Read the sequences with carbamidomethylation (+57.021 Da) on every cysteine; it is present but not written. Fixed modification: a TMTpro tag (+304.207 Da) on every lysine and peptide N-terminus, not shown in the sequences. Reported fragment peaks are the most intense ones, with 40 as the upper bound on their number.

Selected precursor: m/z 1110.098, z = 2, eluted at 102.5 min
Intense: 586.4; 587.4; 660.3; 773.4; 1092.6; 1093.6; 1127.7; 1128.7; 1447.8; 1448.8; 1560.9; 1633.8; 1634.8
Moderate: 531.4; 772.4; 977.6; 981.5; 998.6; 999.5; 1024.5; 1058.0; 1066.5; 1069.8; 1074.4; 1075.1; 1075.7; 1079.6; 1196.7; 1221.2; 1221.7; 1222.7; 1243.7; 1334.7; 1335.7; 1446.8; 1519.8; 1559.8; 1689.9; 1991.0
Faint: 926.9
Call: PEELGFDELLADGGLIAR (almost certain, 99%)
Share of listed intensity explained: 58% | Cleavages seen: 9 of 17 | From protein: Uncharacterized protein (KY5_4970, A0A291QEJ6) | Protein's organism: Streptomyces formicae | Precursor neutral mass: 2218.181 Da | Residues the ladder does not order: P1-E2, G5-F6, A11-D12, G13-R18
Peak assignments: y6 586.4; y8 +AD 772.4; y10 +LL 998.6; y11 +E 1127.7; y14 +GFD 1446.8; y15 +L 1559.8; b2 +PE 531.4; b3 +E 660.3; b4 +L 773.4; b6 +GF 977.6; b7 +D 1092.6; b8 +E 1221.7; b9 +L 1334.7; b10 +L 1447.8; b12 +AD 1633.8; y10-NH3 981.5; y6 13C 587.4; b7 13C 1093.6; b10 13C 1448.8

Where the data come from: Source species: Streptomyces formicae. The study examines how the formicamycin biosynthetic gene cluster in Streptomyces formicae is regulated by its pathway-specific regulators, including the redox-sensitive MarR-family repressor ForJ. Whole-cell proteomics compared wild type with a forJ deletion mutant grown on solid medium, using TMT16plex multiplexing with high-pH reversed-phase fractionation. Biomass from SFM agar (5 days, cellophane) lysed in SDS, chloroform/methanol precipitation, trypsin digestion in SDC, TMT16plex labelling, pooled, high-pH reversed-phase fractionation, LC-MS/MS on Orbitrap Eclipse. Experimental condition: material: whole-cell biomass; medium: SFM agar; time: 5 days growth. The protease used was trypsin. Mass spectrometer: Orbitrap Eclipse. Fragmentation method: CID. The fragment scans are low resolution (about ±0.5 m/z).